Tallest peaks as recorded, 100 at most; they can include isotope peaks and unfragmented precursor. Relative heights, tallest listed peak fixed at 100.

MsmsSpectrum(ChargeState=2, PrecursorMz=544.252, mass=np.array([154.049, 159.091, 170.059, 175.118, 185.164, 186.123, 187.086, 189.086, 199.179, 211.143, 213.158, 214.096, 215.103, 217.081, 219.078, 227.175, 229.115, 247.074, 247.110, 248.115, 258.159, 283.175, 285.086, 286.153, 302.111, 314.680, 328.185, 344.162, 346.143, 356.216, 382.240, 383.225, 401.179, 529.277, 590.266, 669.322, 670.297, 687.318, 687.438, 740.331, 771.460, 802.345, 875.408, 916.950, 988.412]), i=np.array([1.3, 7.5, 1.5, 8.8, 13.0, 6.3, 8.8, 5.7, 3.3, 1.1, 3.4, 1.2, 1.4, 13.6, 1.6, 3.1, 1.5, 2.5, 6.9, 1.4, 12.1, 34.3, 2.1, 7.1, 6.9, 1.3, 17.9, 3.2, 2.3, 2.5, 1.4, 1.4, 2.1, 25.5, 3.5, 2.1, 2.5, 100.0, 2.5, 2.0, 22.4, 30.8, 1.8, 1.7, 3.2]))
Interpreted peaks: y1 +R 175.118; y4 +NWD 590.266; y5 +P 687.318; y5^2 344.162; y6 +D 802.345; b2 +VW 286.153; b3 +D 401.179; y5-NH3 670.297; a2 258.159; internal-WD 302.111; imm W 159.091
Best match: VWDPNWDR - high
Cleavages seen: 4 of 7; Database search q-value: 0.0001; Protein match: Serine/threonine-protein phosphatase PGAM5, mitochondrial (PGAM5, Q96HS1); Observed mass: 1086.489 Da; Peptide ends: one end was not made by the enzyme

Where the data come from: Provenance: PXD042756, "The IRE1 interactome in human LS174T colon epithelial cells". The analysed material came from Homo sapiens. Experimental condition: strain: LS174T; material: colon epithelial cell line. The enzyme used for digestion was trypsin. Mass spectrometer used: Q Exactive. Peaks come from MaxQuant's processed lists, in which most multiply charged fragments are given as 1+.